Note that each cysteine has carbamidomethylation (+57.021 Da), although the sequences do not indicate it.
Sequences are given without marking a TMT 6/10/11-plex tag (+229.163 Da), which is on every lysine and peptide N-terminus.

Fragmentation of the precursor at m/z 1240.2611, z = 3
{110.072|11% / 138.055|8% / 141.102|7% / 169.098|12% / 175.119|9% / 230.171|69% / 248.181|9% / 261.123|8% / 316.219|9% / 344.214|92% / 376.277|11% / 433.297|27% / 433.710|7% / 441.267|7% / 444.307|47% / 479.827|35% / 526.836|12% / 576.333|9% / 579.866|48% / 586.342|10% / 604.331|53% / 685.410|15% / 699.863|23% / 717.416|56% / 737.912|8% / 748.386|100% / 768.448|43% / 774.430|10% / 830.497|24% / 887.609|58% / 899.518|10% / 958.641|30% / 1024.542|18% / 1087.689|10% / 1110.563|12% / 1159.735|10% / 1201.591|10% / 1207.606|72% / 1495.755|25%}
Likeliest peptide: NPYLLS[Phospho]EEEDGDGDASIEN[Deamidated]SDAEAPKGK
ID confidence: more likely than not, 80%
Close rivals: NPYLLS[Phospho]EEEDGDGDASIENSDAEAPKGK picked at isotope +1 [less likely, 10%]
Either deamidation, or the instrument picked a heavier isotope.
Species: Mus musculus
Ion assignments (top candidate): 141.102 internal AP-CO, 169.098 internal AP, 230.171 tag ion, 261.123 internal PY, 316.219 a1, 344.214 b1, 376.277 y1, 433.297 y2, 441.267 b2, 444.307 y4++, 479.827 y5++, 576.333 a3, 579.866 y7++, 604.331 b3, 717.416 b4, 830.497 b5, 887.609 y4, 899.518 b6-H3PO4, 958.641 y5, 1024.542 y16++, 1087.689 y6, 1110.563 y18++, 1207.606 parent-H3PO4+++

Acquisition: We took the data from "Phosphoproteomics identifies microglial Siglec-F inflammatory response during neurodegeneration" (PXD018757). The sample was prepared from Mus musculus. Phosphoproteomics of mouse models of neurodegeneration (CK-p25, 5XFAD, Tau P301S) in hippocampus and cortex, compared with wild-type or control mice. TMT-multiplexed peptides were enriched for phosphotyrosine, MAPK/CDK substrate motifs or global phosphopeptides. Experimental condition: method: TMT labelled, phosphopeptide enrichment, LC-MS/MS. Enzyme: trypsin. Fragmentation | HCD.